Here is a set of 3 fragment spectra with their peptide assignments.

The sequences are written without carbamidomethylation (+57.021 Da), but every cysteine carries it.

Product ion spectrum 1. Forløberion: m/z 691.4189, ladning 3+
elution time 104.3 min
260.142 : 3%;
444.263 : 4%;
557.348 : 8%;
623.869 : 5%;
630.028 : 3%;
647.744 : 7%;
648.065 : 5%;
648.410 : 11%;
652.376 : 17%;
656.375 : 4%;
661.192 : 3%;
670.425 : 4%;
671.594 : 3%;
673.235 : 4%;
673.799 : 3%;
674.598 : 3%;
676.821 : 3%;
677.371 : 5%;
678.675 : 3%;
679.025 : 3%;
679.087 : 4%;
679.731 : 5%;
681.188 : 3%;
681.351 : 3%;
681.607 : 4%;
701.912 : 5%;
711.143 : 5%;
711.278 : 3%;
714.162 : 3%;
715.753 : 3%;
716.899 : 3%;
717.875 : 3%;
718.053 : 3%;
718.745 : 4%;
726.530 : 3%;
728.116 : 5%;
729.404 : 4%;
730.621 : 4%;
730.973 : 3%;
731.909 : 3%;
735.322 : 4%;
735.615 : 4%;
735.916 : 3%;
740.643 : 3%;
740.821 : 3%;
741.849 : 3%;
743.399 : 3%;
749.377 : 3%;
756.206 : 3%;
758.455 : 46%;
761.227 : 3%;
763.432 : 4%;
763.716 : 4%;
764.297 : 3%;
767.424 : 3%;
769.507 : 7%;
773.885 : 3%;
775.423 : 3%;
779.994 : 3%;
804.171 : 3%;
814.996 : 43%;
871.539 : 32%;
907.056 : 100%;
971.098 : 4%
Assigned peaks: b2+ = 260.142 | b4+ = 444.263 | b5+ = 557.348 | y11++ = 623.869 | y12++ = 652.376 | y13++ = 701.912 | y14++ = 758.455 | b7+ = 769.507 | y15++ = 814.996 | y16++ = 871.539 | y17++ = 907.056 | y18++ = 971.098
Best match: MKALILVGGYGTRLRPLTL
ID confidence: fairly confident, 90%
Lower-ranked matches: none close
Calculated mass: 2071.2340 Da; Backbone bonds with an ion: 8 of 18; Protein: Mannose-1-phosphate guanylyltransferase catalytic subunit beta (GMPPB, Q9Y5P6)

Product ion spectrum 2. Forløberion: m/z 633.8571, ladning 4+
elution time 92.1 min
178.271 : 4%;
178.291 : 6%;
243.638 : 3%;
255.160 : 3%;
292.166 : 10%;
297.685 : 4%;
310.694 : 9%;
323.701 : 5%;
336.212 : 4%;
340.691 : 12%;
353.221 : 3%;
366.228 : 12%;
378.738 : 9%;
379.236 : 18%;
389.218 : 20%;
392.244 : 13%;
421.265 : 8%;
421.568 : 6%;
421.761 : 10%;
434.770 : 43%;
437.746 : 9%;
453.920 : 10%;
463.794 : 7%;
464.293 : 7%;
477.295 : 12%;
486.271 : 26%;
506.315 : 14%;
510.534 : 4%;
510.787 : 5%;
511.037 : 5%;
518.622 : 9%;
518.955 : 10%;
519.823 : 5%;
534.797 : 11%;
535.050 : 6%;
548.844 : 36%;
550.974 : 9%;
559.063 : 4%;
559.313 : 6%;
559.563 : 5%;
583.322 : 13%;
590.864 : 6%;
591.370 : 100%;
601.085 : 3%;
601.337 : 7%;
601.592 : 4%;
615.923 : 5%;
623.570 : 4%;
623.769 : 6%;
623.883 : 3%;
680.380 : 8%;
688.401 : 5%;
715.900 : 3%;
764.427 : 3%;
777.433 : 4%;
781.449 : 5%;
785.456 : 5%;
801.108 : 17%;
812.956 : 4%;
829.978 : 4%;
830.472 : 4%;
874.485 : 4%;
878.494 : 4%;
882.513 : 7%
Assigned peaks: b3+ = 292.166 | b4+ = 389.218 | b5+ = 486.271 | b6+ = 583.322 | b7+ = 680.380 | b8+ = 777.433 | y14++ = 781.449 | y15++ = 829.978 | b9+ = 874.485 | y16++ = 878.494
Best match: PPPPPPPPPPPPAPKM(ox)PPPEKTKK
ID confidence: fairly confident, 85%
Lower-ranked matches: none close
Calculated mass: 2531.3974 Da; Backbone bonds with an ion: 8 of 23; Protein: Formin-binding protein 4 (FNBP4, Q8N3X1)

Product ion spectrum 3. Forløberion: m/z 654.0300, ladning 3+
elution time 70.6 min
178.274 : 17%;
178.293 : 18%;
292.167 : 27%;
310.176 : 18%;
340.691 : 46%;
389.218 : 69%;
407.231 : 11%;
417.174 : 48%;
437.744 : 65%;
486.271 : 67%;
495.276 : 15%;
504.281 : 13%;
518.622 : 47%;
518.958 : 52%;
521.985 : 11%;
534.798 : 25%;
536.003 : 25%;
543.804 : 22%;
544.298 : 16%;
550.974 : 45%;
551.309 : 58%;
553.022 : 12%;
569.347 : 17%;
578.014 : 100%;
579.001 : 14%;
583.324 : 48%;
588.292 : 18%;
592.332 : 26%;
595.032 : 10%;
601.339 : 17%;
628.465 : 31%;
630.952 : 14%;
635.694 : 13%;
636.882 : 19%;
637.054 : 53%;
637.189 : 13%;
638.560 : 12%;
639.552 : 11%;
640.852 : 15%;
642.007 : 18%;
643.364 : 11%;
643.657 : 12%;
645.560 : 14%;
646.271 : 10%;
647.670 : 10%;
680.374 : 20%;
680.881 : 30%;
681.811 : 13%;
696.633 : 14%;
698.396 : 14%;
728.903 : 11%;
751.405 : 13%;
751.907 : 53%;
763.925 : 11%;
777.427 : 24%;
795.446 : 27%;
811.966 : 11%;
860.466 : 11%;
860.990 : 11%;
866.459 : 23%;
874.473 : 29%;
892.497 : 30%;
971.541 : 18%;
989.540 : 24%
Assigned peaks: b3+ = 292.167 | y3+ = 310.176 | b4+ = 389.218 | y4+ = 407.231 | b5+ = 486.271 | y5+ = 504.281 | b6+ = 583.324 | y6+ = 601.339 | b7+ = 680.374 | y7+ = 698.396 | b8+ = 777.427 | y8+ = 795.446 | b9+ = 874.473 | y9+ = 892.497 | b10+ = 971.541 | y10+ = 989.540
Best match: PPPPPPPPPPPPPPPPPPPP
ID confidence: confident, 99%
Lower-ranked matches: none close
Calculated mass: 1959.0658 Da; Backbone bonds with an ion: 15 of 19

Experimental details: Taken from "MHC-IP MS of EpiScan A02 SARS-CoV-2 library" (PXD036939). Species listed for the study: Homo sapiens and Severe acute respiratory syndrome coronavirus 2. HLA-A*02:01 EpiScan HEK293T cells carrying a SARS-CoV-2 proteome peptide library were sorted on surface MHC-I, expanded, and MHC-I-bound peptides were immunoprecipitated and identified by mass spectrometry. The sample: strain: HEK293T (HLA-A*02:01 EpiScan); material: cells; genotype: expressing SARS-CoV-2 peptide library; treatment: sorted on surface MHC-I; extract: MHC-I immunoprecipitation (W6/32), acid eluted peptides. Data were acquired on peptides that had not been treated with a protease. The mass spectrometer used was Orbitrap Fusion Lumos, with CID as the fragmentation method.